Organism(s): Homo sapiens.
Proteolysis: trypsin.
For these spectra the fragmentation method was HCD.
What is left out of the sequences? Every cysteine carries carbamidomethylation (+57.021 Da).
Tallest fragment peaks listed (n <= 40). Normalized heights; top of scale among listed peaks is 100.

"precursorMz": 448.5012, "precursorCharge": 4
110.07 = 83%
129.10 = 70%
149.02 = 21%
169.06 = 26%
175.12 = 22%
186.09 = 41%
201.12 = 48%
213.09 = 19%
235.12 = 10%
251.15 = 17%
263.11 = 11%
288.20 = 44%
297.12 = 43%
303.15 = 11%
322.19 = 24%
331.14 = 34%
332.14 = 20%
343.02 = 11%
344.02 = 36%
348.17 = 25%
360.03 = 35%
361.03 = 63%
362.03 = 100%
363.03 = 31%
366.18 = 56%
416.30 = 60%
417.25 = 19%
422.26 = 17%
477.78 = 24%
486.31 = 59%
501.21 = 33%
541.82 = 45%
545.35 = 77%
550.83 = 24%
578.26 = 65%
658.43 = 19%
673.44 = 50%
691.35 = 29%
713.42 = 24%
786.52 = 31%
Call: DLHPDLEGQLKELRK
Estimated probability: 99%
Precursor error: +3.9 ppm | Explained intensity: 56% | Cleavages seen: 8 of 14 | Taxon: Homo sapiens | Residues whose order the peaks leave open: D1-H3, P4-D5, G8-Q9, L13-K15
Fragment matches:
- y3 +LRK, 416.30
- y4 +E, 545.35
- y5 +K, 673.44
- y6 +L, 786.52
- y8²⁺ +GQ, 486.31
- y9²⁺ +E, 550.83
- y12²⁺ +PDL, 713.42
- b3 +DLH, 366.18
- b5 +PD, 578.26
- b6 +L, 691.35
- y1-H2O, 129.10
- y9-H2O²⁺, 541.82
- b3-H2O, 348.17
- a2, 201.12
- int(GQ), 186.09
- int(PD), 213.09
- int(HP), 235.12
- int(LH), 251.15
- imm(H), 110.07